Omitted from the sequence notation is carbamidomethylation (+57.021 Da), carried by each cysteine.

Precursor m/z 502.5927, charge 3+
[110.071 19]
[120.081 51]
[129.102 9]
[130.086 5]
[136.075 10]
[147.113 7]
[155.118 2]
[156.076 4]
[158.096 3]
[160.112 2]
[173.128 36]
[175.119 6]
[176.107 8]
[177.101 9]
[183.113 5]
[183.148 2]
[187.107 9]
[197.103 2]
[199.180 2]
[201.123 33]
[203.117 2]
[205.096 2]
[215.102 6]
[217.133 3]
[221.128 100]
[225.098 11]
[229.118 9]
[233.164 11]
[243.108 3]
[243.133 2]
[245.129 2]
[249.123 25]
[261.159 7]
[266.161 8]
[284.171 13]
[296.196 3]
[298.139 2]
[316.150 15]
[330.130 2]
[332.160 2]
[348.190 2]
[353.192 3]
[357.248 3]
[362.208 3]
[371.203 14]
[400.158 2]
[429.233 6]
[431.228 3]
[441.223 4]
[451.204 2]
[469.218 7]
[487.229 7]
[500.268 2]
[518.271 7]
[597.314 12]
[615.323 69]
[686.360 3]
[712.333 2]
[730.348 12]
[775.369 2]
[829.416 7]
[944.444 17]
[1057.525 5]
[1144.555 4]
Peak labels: imm(H) = 110.071 | imm(F) = 120.081 | y1-H2O = 129.102 | y1-NH3 = 130.086 | y1 = 147.113 | internal-LS-CO = 173.128 | y3-H2O++ = 177.101 | internal-LS-H2O = 183.113 | internal-DV-CO = 187.107 | internal-SH-CO = 197.103 | internal-LS = 201.123 | internal-DV = 215.102 | internal-PF-CO = 217.133 | a2 = 221.128 | internal-SH = 225.098 | internal-LD = 229.118 | internal-FL-CO = 233.164 | internal-PF = 245.129 | b2 = 249.123 | internal-FL = 261.159 | y2-H2O = 266.161 | y2 = 284.171 | internal-SLD-H2O = 298.139 | internal-SLD = 316.150 | internal-DVD = 330.130 | internal-PFS = 332.160 | internal-FLS = 348.190 | y3-H2O = 353.192 | b3 = 362.208 | y3 = 371.203 | internal-LSLD = 429.233 | b4-H2O = 431.228 | internal-PFSH = 469.218 | y4 = 518.271 | y5-H2O = 597.314 | y5 = 615.323 | y6-H2O = 712.333 | y6 = 730.348 | y7 = 829.416 | y8 = 944.444 | y9 = 1057.525 | y10 = 1144.555
Proposed sequence: TFLSLDVDPFSHK, confident, 99%
Modifications: none
Monoisotopic mass: 1504.7562 Da
Precursor error: +0.1 ppm
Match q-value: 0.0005
Protein match: U6 snRNA phosphodiesterase (SFRICE_000869, A0A2H1VP25)
Location: 206-218
Taxon: Spodoptera frugiperda

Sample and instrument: The study's record names Spodoptera frugiperda and Trichoplusia ni. The sample: strain: Sf21; material: cells; extract: tryptic peptides, high pH reversed-phase prefractionated; method: MaxQuant Andromeda peak list, HCD FTMS. Enzyme: trypsin. Processing: isotope clusters collapsed and converted to charge 1; other peaks left as measured.